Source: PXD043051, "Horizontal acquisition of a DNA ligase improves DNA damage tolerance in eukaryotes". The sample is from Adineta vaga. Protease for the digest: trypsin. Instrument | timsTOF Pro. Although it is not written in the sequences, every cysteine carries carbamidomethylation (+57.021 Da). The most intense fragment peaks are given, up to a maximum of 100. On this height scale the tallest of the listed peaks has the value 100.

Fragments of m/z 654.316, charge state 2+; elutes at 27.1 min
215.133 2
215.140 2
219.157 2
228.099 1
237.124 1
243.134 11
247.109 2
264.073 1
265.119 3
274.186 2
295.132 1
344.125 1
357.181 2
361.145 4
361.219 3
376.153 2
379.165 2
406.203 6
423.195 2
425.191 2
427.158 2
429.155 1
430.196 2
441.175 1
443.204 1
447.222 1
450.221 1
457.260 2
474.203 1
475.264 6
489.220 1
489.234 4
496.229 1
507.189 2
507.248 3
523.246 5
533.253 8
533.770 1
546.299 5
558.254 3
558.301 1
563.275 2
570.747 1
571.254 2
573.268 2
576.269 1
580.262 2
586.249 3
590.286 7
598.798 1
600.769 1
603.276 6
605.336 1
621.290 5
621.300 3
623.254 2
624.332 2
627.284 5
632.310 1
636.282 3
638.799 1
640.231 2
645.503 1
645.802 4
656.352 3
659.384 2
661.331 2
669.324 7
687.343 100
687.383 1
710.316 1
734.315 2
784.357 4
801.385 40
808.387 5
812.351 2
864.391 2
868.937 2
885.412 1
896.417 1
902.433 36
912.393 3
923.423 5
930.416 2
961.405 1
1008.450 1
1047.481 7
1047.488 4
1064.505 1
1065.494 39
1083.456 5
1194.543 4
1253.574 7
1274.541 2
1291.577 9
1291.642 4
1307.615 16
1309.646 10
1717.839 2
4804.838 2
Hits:
1. LEYTNPDNSVR	high
Formula: C55H86N16O21; Calculated monoisotopic mass: 1306.6153 Da; Share of listed intensity explained: 63%; Bonds covered: 9 of 10; Observed mass: 1306.617 Da; Residues whose order the peaks leave open: V10-R11
What each peak is: y6 (687.343), y7 (801.385), y9 (1065.494), y8 (902.433), b2 (243.134), y9++ (533.253), y5 (590.286), y6-H2O (669.324), y4 (475.264), b5-H2O (603.276), b3 (406.203), b5 (621.290), y10 (1194.543), y7-NH3 (784.357), b4-H2O (489.234), parent-NH3++ (645.802), y9-H2O (1047.488), internal-YT (265.119), b4 (507.248), y3 (361.219), a2 (215.140), internal-YT-H2O (247.109), y4-H2O (457.260), y2 (274.186), y5-NH3 (573.268), y8-NH3++ (443.204), y8-NH3 (885.412), internal-NPDN (441.175), internal-YT-CO (237.124)